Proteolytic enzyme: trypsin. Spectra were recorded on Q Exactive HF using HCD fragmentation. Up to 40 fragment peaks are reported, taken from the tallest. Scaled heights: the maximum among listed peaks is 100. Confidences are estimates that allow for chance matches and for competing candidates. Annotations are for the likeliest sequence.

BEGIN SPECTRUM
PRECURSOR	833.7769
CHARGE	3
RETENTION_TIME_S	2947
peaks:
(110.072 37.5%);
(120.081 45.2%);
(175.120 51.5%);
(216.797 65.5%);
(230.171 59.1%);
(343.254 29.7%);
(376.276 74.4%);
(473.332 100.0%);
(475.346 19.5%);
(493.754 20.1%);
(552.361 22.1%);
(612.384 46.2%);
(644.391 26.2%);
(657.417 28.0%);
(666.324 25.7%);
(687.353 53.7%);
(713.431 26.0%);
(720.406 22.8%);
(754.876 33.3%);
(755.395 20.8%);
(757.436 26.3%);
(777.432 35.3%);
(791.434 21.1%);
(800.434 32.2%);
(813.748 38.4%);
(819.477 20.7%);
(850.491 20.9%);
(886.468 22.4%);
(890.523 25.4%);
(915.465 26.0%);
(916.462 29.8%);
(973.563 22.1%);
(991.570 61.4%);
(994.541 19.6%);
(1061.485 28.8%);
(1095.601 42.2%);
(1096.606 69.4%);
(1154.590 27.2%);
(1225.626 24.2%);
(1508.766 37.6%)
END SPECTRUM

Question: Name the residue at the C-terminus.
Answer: Arginine (R)

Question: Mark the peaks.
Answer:
m/z 175.120: y1
m/z 612.384: y6
m/z 713.431: y7
m/z 850.491: y8
m/z 994.541: y10
m/z 1154.590: y11
m/z 1225.626: y12
m/z 1508.766: y14
m/z 754.876: y14^2+
m/z 777.432: b5
m/z 890.523: b6
m/z 991.570: b7
m/z 973.563: b7-H2O
m/z 110.072: imm(H)
m/z 120.081: imm(F)
m/z 230.171: whole tag

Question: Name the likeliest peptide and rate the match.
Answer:
  [TMT6plex]-ELFASLTPWAC[Carbamidomethyl]GSHTPVLAGR [very strong, 98%]
Probably mixed in: [TMT6plex]-EAADAIDAEGASAPLMELLHSR, charge 3, m/z 832.76; its peaks: b5 687.353, b6 800.434, b7 915.465, y9 1095.601